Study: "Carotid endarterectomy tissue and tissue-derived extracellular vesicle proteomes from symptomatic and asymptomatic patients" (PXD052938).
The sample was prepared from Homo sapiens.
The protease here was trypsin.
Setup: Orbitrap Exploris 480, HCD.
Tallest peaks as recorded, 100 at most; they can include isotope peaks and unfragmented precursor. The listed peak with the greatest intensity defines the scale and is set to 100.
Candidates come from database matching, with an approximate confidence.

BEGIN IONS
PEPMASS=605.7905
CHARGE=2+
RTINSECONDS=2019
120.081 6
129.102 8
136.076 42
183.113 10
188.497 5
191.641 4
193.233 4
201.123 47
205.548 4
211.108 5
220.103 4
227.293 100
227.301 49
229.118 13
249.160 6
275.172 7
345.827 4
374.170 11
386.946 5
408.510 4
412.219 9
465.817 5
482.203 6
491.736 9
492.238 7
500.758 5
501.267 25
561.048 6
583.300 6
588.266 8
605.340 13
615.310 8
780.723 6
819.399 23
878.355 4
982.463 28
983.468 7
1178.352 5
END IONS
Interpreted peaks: 275.172 y3, 501.267 y5, 615.310 y6, 819.399 y8, 982.463 y9, 491.736 y9(2+), 229.118 b2, 211.108 b2-H2O, 374.170 b3-H2O, 201.123 a2, 412.219 PEGK internal, 482.203 YGFN internal, 120.081 Imm-F, 136.076 Imm-Y, 492.238 y9(2+) M+1, 983.468 y9 M+1
Matches:
- EVYGFNPEGKA (confidence 0.99)
Modified residues: none | Molecular formula: C55H79N13O18 | Monoisotopic mass: 1209.5666 Da | Precursor mass error: -0.1 ppm | Source protein: Apolipoprotein B-100 (APOB, P04114) | Residues: 101-111 | Organism: Homo sapiens | Measured neutral mass: 1209.566 Da | Cleavage: one end was not made by the enzyme | Residues whose order the peaks leave open: E1-V2, G4-F5, P7-E8, G9-A11